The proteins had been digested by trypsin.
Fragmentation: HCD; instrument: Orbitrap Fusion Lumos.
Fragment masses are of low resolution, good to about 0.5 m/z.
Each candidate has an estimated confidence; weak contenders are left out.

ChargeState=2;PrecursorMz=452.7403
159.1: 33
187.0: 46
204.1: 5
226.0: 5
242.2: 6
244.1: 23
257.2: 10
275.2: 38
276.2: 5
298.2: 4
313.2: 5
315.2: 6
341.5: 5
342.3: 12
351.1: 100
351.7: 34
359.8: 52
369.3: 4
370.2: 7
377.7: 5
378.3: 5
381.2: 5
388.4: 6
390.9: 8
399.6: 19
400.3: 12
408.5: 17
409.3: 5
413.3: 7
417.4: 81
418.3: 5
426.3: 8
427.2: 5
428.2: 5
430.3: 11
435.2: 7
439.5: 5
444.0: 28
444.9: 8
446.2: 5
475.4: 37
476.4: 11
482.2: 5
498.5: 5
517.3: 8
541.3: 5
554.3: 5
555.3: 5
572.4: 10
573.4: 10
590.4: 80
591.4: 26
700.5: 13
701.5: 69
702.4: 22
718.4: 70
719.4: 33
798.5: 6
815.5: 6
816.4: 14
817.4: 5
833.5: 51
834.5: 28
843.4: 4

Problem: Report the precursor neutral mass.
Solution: 903.466 Da, found by subtracting 1.00728 from the m/z and multiplying the difference by 2.

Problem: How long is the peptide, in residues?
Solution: Residue count: 8.

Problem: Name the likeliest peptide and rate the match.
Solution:
#1 ADQDSIKK	99%

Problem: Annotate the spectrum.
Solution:
- a2, 159.1
- b2, 187.0
- y2-18, 257.2
- y2, 275.2
- b3-17, 298.2
- b3, 315.2
- y6^2+, 359.8
- y3, 388.4
- y7-18^2+, 408.5
- y7^2+, 417.4
- b4, 430.3
- parent-18^2+, 444.0
- y4, 475.4
- y4 13C, 476.4
- b5, 517.3
- y5-18, 572.4
- y5-17, 573.4
- y5, 590.4
- y5 13C, 591.4
- y6-18, 700.5
- y6, 718.4
- y6 13C, 719.4
- y7-18, 815.5
- y7-17, 816.4
- y7-17 13C, 817.4
- y7, 833.5
- y7 13C, 834.5

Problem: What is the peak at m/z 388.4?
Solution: Identity of m/z 388.4: y3 - the last 3 residues (IKK), charge 1+.